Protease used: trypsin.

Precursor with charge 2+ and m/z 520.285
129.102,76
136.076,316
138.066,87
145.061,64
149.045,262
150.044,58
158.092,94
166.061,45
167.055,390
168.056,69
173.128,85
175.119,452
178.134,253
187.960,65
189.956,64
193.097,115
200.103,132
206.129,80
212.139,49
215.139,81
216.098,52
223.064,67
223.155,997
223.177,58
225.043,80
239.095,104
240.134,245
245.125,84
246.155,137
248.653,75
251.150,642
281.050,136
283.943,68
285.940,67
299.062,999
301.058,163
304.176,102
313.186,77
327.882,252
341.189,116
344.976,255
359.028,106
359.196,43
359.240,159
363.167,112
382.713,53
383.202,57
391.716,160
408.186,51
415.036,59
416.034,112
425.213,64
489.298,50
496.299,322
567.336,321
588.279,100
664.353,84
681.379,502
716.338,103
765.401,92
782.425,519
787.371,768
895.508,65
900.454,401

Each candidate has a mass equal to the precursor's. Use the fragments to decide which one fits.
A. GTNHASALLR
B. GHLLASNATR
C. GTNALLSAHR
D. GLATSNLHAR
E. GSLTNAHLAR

Option: E; peptide: GSLTNAHLAR.

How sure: near certain
Explained peaks: {"145.061": "b2", "158.092": "y1-NH3", "175.119": "y1", "240.134": "b3-H2O", "246.155": "y2", "341.189": "y6²⁺", "359.196": "b4", "359.240": "y3", "382.713": "y7-H2O²⁺", "383.202": "y7-NH3²⁺", "391.716": "y7²⁺", "496.299": "y4", "567.336": "y5", "664.353": "y6-NH3", "681.379": "y6", "765.401": "y7-NH3", "782.425": "y7", "895.508": "y8"}
Probable co-eluting peptide: HLAQYYSR (2+), giving b2 251.150, y3 425.213, y4 588.279, y5 716.338, y6 787.371, y7 900.454